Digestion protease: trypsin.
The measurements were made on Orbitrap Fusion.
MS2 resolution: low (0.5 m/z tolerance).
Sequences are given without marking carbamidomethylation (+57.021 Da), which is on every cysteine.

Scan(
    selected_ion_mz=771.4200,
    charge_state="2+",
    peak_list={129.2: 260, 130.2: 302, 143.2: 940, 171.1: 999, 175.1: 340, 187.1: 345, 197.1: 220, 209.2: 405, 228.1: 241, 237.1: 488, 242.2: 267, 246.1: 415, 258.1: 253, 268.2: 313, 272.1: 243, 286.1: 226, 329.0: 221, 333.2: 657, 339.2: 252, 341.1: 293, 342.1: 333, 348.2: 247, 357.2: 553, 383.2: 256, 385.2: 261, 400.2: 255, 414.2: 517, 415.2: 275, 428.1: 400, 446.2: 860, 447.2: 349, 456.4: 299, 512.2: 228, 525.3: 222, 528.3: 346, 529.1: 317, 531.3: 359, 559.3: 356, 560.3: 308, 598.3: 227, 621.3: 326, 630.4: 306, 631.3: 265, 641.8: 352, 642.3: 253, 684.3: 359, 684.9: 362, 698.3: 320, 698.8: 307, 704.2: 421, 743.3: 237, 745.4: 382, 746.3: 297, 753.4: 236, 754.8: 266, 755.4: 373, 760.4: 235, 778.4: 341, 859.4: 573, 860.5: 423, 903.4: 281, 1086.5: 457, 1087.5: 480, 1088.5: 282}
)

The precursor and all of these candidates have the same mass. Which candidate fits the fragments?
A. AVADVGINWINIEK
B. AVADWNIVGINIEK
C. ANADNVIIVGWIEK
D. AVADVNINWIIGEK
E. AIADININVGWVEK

The peptide is AVADVNINWIIGEK (D). b and y ions matched to peaks: 5 for A, 3 for B, 2 for C, 10 for D and 1 for E.

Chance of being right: 99%
Marked peaks: a2 (143.2), b2 (171.1), b3 (242.2), y2-H2O (258.1), y3 (333.2), b4-H2O (339.2), b4 (357.2), y4 (446.2), y4 iso1 (447.2), b5 (456.4), y5 (559.3), y6 (745.4), y7 (859.4), y9 (1086.5)